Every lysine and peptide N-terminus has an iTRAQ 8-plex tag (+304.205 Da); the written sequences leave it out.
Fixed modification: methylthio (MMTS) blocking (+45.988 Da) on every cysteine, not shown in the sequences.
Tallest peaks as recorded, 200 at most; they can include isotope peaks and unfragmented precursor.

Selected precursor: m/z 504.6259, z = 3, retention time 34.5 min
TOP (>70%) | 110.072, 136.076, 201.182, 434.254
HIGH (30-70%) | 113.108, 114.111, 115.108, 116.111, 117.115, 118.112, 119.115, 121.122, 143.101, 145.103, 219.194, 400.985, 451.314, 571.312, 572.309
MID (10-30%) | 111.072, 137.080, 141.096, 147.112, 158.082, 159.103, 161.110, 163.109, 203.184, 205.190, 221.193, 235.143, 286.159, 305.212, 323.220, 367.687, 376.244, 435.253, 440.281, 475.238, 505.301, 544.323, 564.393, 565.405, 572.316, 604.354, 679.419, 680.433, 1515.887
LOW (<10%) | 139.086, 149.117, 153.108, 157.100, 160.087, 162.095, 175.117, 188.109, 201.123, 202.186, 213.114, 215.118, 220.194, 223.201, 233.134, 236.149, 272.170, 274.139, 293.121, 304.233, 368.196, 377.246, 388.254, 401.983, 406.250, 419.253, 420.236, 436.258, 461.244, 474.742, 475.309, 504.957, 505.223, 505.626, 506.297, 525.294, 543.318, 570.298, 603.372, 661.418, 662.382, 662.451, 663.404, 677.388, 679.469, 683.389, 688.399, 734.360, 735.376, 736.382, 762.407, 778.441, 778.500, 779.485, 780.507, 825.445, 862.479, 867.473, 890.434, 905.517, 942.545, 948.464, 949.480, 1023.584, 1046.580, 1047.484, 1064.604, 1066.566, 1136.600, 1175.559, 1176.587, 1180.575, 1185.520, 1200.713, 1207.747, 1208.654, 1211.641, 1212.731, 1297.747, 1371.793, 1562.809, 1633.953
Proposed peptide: EHYVDLK (0.99)
Chemical formula: C55[13C]14H110N16[15N]2O19 | Monoisotopic mass: 1510.8605 Da | Precursor mass error: -3.1 ppm | Explained intensity: 52% | Backbone bonds with an ion: 6 of 6 | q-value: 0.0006 | Order not shown by the fragments: none
Peak annotations:
  434.254 b1
  136.076 imm Y
  110.072 imm H
  451.314 y1
  116.111 reporter
  121.122 reporter
  113.108 reporter
  117.115 reporter
  114.111 reporter
  115.108 reporter
  571.312 b2
  119.115 reporter
  118.112 reporter
  286.159 b2(2+)
  137.080 imm Y isotope
  435.253 b1 isotope
  572.316 b2 isotope
  305.212 cleaved tag
  564.393 y2
  679.419 y3
  367.687 b3(2+)
  543.318 a2
  406.250 a1
  474.742 b5(2+)
  436.258 b1 2nd isotope
  734.360 b3
  661.418 y3-18
  948.464 b5
  778.500 y4

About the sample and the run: Taxon: Homo sapiens. Recorded for this sample: strain: Calu-3; material: cells. Proteins were cut into peptides with trypsin. Acquired on TripleTOF 5600.